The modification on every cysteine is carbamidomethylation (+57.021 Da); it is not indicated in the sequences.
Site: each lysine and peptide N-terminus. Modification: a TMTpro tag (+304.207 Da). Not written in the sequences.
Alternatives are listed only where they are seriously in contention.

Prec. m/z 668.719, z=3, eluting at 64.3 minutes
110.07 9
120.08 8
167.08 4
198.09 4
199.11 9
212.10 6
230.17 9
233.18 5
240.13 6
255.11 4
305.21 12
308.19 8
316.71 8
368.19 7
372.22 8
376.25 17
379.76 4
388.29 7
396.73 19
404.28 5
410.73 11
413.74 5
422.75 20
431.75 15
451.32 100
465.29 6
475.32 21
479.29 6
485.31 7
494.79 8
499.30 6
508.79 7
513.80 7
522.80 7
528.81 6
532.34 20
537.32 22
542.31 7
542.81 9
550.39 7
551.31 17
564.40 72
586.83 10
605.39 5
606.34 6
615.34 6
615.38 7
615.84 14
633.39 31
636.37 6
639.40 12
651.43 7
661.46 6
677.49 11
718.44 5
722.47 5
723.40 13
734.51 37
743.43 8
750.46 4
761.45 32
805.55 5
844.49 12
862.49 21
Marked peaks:
451.32	y1
564.40	y2
734.51	y4
761.45	b5
633.39	b4
475.32	b2
862.49	b6
532.34	b3
376.25	b1
305.21	cleaved tag
844.49	b6-18
677.49	y3
743.43	b5-18
615.38	b4-18
805.55	y5
605.39	a4
Interpretation: AVGTQTLS[Phospho]GAGLLK
How sure: fairly confident, 95%
Not ruled out: AVGTQT[Phospho]LSGAGLLK (doubtful, 5%)
Modified residues: phosphorylation on S8
Calculated monoisotopic mass: 2003.1313 Da
Bonds covered: 11 of 13
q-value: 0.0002
Species: Homo sapiens
Neutral mass: 2003.135 Da
Residues the ladder does not order: L7-G9

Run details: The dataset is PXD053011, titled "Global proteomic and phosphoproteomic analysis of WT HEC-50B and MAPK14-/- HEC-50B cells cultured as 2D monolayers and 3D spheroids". Biological source: Homo sapiens. Experimental condition: strain: HEC-50B; material: cells; time: 12 days culture; extract: phosphopeptides (Fe-NTA enrichment); mixed conditions: wild type and MAPK14 knockout, 2D monolayer and 3D spheroid; fraction: 1. Protein digestion was performed with trypsin. MS instrument: Orbitrap Exploris 480 | fragmentation: HCD.